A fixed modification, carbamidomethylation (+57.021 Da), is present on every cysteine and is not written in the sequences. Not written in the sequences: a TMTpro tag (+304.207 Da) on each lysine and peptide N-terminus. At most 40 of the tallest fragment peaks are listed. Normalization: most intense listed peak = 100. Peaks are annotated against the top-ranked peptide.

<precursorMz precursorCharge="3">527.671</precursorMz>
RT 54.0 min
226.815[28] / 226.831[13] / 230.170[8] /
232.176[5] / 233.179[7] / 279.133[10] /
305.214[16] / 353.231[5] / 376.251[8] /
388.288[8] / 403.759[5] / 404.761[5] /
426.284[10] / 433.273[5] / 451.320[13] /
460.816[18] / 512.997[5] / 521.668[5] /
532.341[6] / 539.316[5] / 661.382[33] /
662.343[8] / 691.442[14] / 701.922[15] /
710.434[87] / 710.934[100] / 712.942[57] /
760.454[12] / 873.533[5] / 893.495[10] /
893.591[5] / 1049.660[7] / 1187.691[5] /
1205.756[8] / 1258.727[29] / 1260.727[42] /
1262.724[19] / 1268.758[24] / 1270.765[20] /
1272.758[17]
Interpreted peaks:
ion	m/z
y5++	460.816
y6	1049.660
y8	1205.756
b1	376.251
b2	433.273
b3	532.341
b4	661.382
b5	760.454
b6	873.533
y3-NH3	691.442
precursor-H2O+++	521.668
intact tag	305.214
Peptide candidates:
  AGVEVLTKR [99%]
Molecular formula: C58[13C]14H127N15[15N]4O19; Monoisotopic mass: 1579.9907 Da; Matched intensity: 19%; From protein: Two-component response regulator (Bd2139, Q6ML78); Protein positions: 139-147; Protein's organism: Bdellovibrio bacteriovorus; Order not shown by the fragments: T7-R9

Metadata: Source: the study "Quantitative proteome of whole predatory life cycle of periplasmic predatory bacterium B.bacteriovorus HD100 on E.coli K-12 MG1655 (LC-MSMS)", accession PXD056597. The sample comes from Bdellovibrio bacteriovorus HD100. Experimental condition: strain: HD100 and K-12 MG1655; material: cell pellet; genotype: wild type; medium: Ca/HEPES buffer. Proteolysis was carried out with trypsin. Data acquired on Orbitrap Fusion Lumos.